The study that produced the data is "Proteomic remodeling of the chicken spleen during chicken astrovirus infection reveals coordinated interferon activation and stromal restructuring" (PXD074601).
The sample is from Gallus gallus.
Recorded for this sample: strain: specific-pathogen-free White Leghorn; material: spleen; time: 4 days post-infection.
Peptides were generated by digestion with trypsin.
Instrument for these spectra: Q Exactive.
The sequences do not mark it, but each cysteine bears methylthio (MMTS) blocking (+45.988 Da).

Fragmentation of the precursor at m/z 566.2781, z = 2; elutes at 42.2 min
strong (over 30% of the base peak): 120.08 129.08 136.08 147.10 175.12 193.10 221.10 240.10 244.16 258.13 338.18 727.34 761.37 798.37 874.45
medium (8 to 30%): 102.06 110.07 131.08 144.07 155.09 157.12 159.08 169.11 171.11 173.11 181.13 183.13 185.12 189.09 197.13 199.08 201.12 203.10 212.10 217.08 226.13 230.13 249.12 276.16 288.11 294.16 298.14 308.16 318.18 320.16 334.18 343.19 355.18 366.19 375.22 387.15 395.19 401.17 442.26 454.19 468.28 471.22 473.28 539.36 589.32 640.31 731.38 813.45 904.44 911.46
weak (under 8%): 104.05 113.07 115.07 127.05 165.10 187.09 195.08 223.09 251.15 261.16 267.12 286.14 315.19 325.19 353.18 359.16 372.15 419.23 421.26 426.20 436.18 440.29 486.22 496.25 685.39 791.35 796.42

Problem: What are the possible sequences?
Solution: {"GYLASGSSYAR": "90%"}

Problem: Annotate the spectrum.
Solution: Y immonium at 136.08, y1 at 175.12, a2 at 193.10, b3 at 334.18, y4 at 496.25, y6 at 640.31, y7 at 727.34, y8 at 798.37, y9 at 911.46

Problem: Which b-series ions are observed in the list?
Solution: b3.

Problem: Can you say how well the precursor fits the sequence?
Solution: The calculated m/z is 566.2751, so the error is +5.3 ppm.

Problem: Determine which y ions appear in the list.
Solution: y1, y4, y6, y7, y8 and y9.

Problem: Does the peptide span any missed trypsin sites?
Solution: None.